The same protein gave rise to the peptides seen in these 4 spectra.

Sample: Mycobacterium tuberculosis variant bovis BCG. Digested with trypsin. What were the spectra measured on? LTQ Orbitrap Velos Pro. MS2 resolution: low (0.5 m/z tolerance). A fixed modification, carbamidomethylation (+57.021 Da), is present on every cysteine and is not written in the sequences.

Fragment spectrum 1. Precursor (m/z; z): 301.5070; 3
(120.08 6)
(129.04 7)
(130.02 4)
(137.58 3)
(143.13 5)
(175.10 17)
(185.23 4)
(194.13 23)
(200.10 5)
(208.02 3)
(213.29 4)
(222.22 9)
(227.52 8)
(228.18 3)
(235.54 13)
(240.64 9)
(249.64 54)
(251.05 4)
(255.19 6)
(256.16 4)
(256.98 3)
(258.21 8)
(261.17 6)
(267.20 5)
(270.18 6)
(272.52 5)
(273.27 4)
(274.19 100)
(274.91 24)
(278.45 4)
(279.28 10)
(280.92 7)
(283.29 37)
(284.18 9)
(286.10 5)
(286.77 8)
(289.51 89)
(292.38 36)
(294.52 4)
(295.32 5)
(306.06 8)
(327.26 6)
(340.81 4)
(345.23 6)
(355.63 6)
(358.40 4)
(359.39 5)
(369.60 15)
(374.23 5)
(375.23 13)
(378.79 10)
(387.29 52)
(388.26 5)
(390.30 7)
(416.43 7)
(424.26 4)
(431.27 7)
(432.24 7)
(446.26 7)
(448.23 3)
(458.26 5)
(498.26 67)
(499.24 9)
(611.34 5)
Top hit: ERTELVR
Estimated confidence: 90%
What each peak is: 175.10 y1 | 274.19 y2 | 286.10 b2 | 258.21 a2 | 194.13 b3(2+) or y3(2+) | 249.64 b4-H2O(2+) or y4-H2O(2+) | 387.29 y3 or b3

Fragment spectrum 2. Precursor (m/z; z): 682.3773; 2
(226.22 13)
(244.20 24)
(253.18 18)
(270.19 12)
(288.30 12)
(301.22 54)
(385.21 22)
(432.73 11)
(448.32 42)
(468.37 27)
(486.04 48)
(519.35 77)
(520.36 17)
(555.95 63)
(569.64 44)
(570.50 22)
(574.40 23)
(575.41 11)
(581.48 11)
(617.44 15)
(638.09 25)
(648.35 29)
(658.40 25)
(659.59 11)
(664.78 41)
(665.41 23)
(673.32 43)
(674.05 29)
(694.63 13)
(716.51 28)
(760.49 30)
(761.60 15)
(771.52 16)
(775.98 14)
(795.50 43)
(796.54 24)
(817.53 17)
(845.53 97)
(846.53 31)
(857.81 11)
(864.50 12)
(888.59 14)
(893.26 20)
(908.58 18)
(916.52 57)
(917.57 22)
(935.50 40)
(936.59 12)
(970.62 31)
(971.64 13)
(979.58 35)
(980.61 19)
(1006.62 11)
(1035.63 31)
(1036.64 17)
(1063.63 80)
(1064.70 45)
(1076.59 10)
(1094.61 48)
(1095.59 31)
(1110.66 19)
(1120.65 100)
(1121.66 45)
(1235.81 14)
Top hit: LRDALFEAFGPK
Estimated confidence: 99%
What each peak is: 244.20 y2 | 301.22 y3 | 448.32 y4 | 519.35 y5 | 648.35 y6 | 795.50 y7 | 908.58 y8 | 979.58 y9 | 1094.61 y10 | 270.19 b2 | 385.21 b3 | 716.51 b6 | 845.53 b7 | 916.52 b8 | 1063.63 b9 | 1120.65 b10 | 226.22 y2-H2O | 1076.59 y10-H2O | 253.18 b2-NH3 | 817.53 a7 | 888.59 a8 | 673.32 parent-H2O(2+) | 520.36 y5+i | 796.54 y7+i | 846.53 b7+i | 917.57 b8+i | 980.61 y9+i | 1064.70 b9+i | 1095.59 y10+i | 1121.66 b10+i

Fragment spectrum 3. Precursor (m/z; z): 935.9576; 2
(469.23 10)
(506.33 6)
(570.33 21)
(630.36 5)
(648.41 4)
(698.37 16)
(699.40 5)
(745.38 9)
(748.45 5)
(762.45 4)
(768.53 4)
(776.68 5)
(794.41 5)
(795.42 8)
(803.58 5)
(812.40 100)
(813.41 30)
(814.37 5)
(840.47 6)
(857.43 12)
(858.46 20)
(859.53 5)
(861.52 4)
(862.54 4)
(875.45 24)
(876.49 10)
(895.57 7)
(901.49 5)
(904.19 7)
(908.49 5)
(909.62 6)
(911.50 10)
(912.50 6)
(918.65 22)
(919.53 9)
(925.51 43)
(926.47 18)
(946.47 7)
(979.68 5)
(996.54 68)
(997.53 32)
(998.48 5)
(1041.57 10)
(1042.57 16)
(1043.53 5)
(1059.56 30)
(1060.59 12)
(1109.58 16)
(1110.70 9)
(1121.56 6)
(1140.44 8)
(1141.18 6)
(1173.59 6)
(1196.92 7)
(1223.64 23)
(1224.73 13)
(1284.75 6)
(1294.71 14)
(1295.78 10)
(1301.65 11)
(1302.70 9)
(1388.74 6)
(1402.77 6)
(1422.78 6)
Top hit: TFAEQANLAINQTFM(ox)R
Estimated confidence: 99%
What each peak is: 469.23 y3 | 570.33 y4 | 698.37 y5 | 812.40 y6 | 925.51 y7 | 996.54 y8 | 1109.58 y9 | 1223.64 y10 | 1294.71 y11 | 1422.78 y12 | 648.41 b6 | 762.45 b7 | 875.45 b8 | 946.47 b9 | 1059.56 b10 | 1173.59 b11 | 1301.65 b12 | 1402.77 b13 | 794.41 y6-H2O | 795.42 y6-NH3 | 908.49 y7-NH3 | 630.36 b6-H2O | 745.38 b7-NH3 | 857.43 b8-H2O | 858.46 b8-NH3 | 1041.57 b10-H2O | 1042.57 b10-NH3 | 1284.75 b12-NH3 | 699.40 y5+i | 813.41 y6+i | 859.53 b8-NH3+i | 876.49 b8+i | 926.47 y7+i | 997.53 y8+i | 1043.53 b10-NH3+i | 1060.59 b10+i | 1110.70 y9+i | 1224.73 y10+i | 1295.78 y11+i | 1302.70 b12+i

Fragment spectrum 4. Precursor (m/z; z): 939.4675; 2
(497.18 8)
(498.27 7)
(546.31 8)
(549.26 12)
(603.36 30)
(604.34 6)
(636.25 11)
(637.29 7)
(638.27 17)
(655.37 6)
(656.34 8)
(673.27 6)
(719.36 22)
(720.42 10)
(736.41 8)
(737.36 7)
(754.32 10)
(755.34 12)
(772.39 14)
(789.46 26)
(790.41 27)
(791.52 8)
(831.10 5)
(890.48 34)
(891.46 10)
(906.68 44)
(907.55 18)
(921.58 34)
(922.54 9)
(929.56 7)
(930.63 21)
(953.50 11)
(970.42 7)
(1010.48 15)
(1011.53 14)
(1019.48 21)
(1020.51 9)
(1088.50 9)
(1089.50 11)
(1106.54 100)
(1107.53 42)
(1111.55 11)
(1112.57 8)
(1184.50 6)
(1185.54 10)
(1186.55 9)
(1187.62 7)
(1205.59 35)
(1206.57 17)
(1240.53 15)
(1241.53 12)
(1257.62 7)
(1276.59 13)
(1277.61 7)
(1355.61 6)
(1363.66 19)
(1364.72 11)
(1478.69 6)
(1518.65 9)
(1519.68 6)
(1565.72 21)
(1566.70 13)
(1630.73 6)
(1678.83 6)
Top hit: QAISDSAVSETWGGQITK
Estimated confidence: 99%
What each peak is: 546.31 y5 | 603.36 y6 | 789.46 y7 | 890.48 y8 | 1019.48 y9 | 1106.54 y10 | 1205.59 y11 | 1276.59 y12 | 1363.66 y13 | 1478.69 y14 | 1565.72 y15 | 1678.83 y16 | 673.27 b7 | 772.39 b8 | 1089.50 b11 | 1630.73 b16 | 1088.50 y10-H2O | 497.18 b5-H2O | 655.37 b7-H2O | 656.34 b7-NH3 | 754.32 b8-H2O | 755.34 b8-NH3 | 970.42 b10-H2O | 1257.62 b12-H2O | 930.63 parent-H2O(2+) | 604.34 y6+i | 891.46 y8+i | 1020.51 y9+i | 1107.53 y10+i | 1206.57 y11+i | 1277.61 y12+i | 1364.72 y13+i | 1566.70 y15+i

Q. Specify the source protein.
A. Protein translocase subunit SecF (secF, P9WGN9).

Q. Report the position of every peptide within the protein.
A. LRDALFEAFGPK (152-163), QAISDSAVSETWGGQITK (172-189), TFAEQANLAINQTFMR (280-295), ERTELVR (354-360).

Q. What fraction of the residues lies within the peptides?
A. 12% coverage, from 53 of 442 residues.